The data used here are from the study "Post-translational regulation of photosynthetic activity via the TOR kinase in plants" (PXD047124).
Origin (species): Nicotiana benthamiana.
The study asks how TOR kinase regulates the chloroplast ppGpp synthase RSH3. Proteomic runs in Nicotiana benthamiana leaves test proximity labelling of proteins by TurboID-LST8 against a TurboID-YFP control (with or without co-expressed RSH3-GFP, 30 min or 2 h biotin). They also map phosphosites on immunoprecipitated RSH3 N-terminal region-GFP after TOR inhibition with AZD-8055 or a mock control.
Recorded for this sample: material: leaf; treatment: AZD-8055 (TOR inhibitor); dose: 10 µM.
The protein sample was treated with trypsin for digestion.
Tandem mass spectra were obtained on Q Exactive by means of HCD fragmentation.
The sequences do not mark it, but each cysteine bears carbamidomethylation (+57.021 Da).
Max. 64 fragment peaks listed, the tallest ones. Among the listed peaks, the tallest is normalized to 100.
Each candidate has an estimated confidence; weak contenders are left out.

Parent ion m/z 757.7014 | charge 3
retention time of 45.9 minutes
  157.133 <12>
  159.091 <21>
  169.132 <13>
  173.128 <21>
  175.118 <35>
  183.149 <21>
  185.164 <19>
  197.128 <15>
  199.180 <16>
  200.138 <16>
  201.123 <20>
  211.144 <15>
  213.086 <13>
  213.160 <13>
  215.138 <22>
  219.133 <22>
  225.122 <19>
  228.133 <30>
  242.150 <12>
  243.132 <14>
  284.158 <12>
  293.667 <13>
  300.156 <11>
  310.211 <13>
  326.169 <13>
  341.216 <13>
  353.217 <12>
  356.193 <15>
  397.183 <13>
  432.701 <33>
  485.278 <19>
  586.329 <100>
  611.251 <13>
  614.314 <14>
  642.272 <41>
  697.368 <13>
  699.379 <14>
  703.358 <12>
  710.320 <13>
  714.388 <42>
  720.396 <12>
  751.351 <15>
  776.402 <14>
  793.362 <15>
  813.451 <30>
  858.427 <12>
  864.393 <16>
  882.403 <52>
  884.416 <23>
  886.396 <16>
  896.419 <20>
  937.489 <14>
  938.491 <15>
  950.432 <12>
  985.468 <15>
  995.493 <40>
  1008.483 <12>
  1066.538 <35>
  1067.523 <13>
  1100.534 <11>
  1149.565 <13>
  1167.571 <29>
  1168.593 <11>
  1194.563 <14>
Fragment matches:
- 219.133: y2 +VT
- 1100.534: y20++
- 611.251: b5
- 710.320: b6 +V
- 882.403: b8 +TA
- 995.493: b9 +I
- 1066.538: b10 +A
- 1167.571: b11 +T
- 201.123: y2-H2O
- 793.362: b7-H2O
- 397.183: b7-H2O++
- 864.393: b8-H2O
- 432.701: b8-H2O++
- 1149.565: b11-H2O
- 896.419: b17-NH3++
- 1067.523: b20-H2O++
- 326.169: PID internal
- 642.272: PIDNSD internal
- 159.091: immonium W
Possible identities: {"AHTDWVTAIATPIDNSDMIVT": "highly likely"}
Mods: none; Chemical formula: C99H155N25O34S; Theoretical neutral mass: 2270.0889 Da; Precursor mass error: -2.9 ppm; Share of listed intensity explained: 34%; Bond coverage: 8 of 20; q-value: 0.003; Order taken from the database: H2-W5, T7-A8, P12-I19, V20-T21